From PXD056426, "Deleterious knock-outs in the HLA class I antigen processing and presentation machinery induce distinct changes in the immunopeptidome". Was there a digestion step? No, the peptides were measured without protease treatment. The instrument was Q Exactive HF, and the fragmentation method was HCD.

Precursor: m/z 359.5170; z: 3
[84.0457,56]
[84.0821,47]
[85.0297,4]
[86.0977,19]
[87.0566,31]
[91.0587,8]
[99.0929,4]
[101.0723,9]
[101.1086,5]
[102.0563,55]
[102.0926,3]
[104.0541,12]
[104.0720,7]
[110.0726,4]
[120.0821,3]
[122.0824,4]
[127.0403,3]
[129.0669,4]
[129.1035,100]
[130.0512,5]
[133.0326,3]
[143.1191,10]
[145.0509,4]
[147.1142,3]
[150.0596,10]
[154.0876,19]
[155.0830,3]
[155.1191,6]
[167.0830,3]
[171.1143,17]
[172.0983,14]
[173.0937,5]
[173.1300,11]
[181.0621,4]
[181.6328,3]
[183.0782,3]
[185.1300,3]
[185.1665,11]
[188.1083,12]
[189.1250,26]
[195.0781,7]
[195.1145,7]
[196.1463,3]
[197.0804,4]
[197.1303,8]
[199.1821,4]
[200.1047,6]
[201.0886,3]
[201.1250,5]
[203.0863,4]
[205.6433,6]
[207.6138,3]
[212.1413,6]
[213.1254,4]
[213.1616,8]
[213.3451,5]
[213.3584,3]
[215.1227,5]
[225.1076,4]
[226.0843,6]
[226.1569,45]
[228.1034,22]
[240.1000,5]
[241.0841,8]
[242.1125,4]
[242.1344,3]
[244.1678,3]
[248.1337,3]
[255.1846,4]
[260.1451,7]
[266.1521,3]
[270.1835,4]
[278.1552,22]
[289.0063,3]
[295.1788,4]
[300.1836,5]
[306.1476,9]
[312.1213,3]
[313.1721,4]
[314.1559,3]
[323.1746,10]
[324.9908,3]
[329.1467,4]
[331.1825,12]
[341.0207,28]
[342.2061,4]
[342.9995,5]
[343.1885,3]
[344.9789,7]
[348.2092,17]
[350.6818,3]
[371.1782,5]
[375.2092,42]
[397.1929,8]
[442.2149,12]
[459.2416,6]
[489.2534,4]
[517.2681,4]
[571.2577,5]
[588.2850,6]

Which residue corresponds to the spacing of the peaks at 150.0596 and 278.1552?
A residue mass of 128.0950, that of lysine (K), matches the observed gap of 128.0956.

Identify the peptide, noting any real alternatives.
KMAQENPKM
Probability correct: 99%

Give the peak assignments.
y1 (150.0596); y2 (278.1552); y3 (375.2092); y3++ (188.1083); y4 (489.2534); b2 (260.1451); b3 (331.1825); b4 (459.2416); b5 (588.2850); b2-H2O (242.1344); b3-H2O (313.1721); b3-NH3 (314.1559); b4-NH3 (442.2149); b5-NH3 (571.2577); a1 (101.1086); immonium E-H2O (84.0457); immonium K-NH3 (84.0821); immonium N (87.0566); immonium Q (101.0723); immonium E (102.0563); immonium M (104.0541)